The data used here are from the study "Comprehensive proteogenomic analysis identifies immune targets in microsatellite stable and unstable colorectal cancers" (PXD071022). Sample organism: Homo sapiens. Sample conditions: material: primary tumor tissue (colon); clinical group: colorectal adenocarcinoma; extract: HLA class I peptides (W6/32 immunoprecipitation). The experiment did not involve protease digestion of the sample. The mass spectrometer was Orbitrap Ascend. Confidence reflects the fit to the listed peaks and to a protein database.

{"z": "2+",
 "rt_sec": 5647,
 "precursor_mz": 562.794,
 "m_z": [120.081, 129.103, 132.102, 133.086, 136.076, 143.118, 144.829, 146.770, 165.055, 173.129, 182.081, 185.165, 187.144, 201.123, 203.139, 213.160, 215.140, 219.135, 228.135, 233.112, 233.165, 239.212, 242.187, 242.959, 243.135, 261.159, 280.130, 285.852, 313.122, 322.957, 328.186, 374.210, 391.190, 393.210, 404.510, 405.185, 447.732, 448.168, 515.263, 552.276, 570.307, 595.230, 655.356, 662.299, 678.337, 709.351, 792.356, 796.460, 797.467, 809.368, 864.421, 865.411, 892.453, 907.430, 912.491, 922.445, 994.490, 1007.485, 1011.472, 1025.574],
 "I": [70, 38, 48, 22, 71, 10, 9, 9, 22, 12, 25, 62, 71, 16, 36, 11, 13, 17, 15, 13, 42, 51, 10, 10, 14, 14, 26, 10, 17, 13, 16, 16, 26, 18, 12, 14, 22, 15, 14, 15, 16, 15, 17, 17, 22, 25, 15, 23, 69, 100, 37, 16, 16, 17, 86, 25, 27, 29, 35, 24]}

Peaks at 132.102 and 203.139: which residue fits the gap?
Subtraction gives 71.037, which matches the residue mass of alanine (A) (71.037).

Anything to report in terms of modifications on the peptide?
Yes, as follows: oxidation on M5.

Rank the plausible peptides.
- TIYHM(ox)FIAL: near certain

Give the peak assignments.
132.10 -> y1, 203.14 -> y2, 215.14 -> b2, 515.26 -> b4, 662.30 -> b5, 809.37 -> b6, 405.19 -> b6^2, 922.45 -> b7, 187.14 -> a2, 448.17 -> YHM(ox) internal, 120.08 -> immonium F, 136.08 -> immonium Y

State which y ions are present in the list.
y1 and y2.